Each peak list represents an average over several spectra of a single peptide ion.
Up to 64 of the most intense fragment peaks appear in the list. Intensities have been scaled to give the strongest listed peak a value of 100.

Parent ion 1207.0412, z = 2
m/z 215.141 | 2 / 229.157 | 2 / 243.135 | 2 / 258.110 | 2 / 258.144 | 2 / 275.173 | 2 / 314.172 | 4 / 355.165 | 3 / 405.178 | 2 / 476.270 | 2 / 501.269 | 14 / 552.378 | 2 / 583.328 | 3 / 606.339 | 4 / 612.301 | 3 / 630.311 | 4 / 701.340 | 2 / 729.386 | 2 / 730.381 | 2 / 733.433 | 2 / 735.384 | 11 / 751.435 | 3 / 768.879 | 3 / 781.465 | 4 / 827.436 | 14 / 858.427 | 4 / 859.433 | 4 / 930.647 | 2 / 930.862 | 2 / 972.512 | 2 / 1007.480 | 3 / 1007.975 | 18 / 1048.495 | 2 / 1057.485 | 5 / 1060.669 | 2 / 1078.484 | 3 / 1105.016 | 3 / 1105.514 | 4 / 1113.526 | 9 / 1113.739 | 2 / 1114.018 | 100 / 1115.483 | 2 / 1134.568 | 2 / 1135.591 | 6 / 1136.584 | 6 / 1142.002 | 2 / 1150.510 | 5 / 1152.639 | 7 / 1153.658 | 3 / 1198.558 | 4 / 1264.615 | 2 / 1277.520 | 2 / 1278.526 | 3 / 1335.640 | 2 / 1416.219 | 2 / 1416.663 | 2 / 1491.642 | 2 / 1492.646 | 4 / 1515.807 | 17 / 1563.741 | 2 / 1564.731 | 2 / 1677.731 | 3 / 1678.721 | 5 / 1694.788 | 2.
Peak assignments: 275.173 y2; 501.269 y4; 630.311 y5; 729.386 y6; 858.427 y7; 1134.568 y9; 1564.731 y13; 243.135 b2; 314.172 b3; 258.144 y2-NH3; 612.301 y5-H2O; 1677.731 y14-H2O; 1678.721 y14-NH3; 215.141 a2; 1198.558 prec-NH3²⁺; 859.433 y7 iso1
Putative peptide: ELAFEQMN[Deamidated]N[Deamidated]AEYIEVEPEQK - 90%
Modifications: deamidation on N8 and deamidation on N9
Elemental formula: C105H157N23O40S
Calculated mass: 2412.0679 Da
Explained intensity: 17%
Source protein: ATP-dependent RNA helicase RhlB (rhlB, P0A8J8)
Position in protein: 207-226
Organism: Escherichia coli

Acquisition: The biological material was derived from Escherichia coli. Method used for fragmentation: HCD.